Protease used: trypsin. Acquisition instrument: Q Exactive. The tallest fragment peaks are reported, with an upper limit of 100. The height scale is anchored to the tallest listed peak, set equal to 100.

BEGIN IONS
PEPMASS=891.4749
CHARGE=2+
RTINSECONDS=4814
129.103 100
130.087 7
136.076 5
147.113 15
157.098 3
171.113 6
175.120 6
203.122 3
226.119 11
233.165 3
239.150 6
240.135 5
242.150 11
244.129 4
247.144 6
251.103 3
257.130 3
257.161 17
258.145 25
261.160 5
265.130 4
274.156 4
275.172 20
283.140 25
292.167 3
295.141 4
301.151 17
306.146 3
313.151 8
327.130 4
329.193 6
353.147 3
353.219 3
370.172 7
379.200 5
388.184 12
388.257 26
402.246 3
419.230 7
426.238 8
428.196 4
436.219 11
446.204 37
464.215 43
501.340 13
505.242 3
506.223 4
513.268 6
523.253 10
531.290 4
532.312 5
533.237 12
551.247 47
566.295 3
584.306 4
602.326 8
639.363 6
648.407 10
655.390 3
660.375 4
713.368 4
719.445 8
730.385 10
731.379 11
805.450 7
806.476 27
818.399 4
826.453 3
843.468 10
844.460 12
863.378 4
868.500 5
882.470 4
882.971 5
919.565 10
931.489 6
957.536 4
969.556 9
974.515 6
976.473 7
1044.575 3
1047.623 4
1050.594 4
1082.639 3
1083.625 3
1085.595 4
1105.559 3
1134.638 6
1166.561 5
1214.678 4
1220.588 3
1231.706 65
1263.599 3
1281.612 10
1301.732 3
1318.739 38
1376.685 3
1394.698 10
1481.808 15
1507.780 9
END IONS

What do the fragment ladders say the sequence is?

Precursor m/z 891.4749 at 2+ works out to 1780.935 Da neutral mass.

Series: y; read from: C-terminus; start: water plus a proton (19.018):
y1 147.113: +128.095 = K
y2 275.172: +128.059 = Q
y3 388.257: +113.085 = L/I
y4 501.340: +113.083 = L/I
y5 648.407: +147.067 = F
y6 719.445: +71.038 = A
y7 806.476: +87.031 = S
y8 919.565: +113.089 = L/I
y9 1047.623: +128.058 = Q
y11 1231.706: +184.083 = possibly P + S
y12 1318.739: +87.033 = S
y13 1481.808: +163.069 = Y
Subtracting the last y ion from MH+: 300.13 = possibly H + Y, or N + W

In the b series, reading runs from the N-terminus and begins at a proton (1.007):
b? 301.151: +300.144 = an unresolved gap
b? 464.215: +163.064 = Y
b? 551.247: +87.032 = S
b? 976.473: +425.226 = an unresolved gap
b? 1281.612: +305.139 = an unresolved gap
b? 1394.698: +113.086 = L/I
b? 1507.780: +113.082 = L/I
Remaining mass between the last b ion and MH+ - H2O: 256.15 = possibly K + Q

The steps fix <300.144>YS<184.083>QLSAFLLQK, where a mass stands for residues that they leave open. Leu and Ile weigh the same, so both are written L.

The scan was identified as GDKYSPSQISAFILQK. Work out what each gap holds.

GDK accounts for the 300.144 gap (calc. 300.143).
PS accounts for the 184.083 gap (calc. 184.085).
The whole peptide comes to 1780.936 Da, against 1780.935 measured.

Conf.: 99%
Ion assignments: y1 (147.113), y2 (275.172), y3 (388.257), y4 (501.340), y5 (648.407), y6 (719.445), y7 (806.476), y8 (919.565), y9 (1047.623), y11 (1231.706), y12 (1318.739), y13 (1481.808), y14²⁺ (805.450), b3 (301.151), b4 (464.215), b5 (551.247), b9 (976.473), b12 (1281.612), b13 (1394.698), b14 (1507.780), y1-H2O (129.103), y1-NH3 (130.087), y2-H2O (257.161), y2-NH3 (258.145), y11-NH3 (1214.678), b3-H2O (283.140), b4-H2O (446.204), b5-H2O (533.237), b10-H2O²⁺ (523.253), b12-H2O (1263.599), b13-H2O (1376.685), a4 (436.219), prec-H2O²⁺ (882.470), prec-NH3²⁺ (882.971), internal QI (242.150), internal DK (244.129), internal YS (251.103), internal KY (292.167), internal PSQ-H2O (295.141), internal SAF (306.146), internal PSQ (313.151), internal KYS (379.200), internal ISAF (419.230), internal PSQI (426.238), internal PSQIS (513.268), internal PSQISA (584.306), Imm-Y (136.076)
Probable second peptide in the scan: FLIHQPSGGIGGTSTDMMIQAEQVR (3+), giving y1 (175.120), b2 (261.160), y3 (402.246), y4 (531.290), y5 (602.326), b5 (639.363), y6 (730.385), y7 (843.468), y8 (974.515)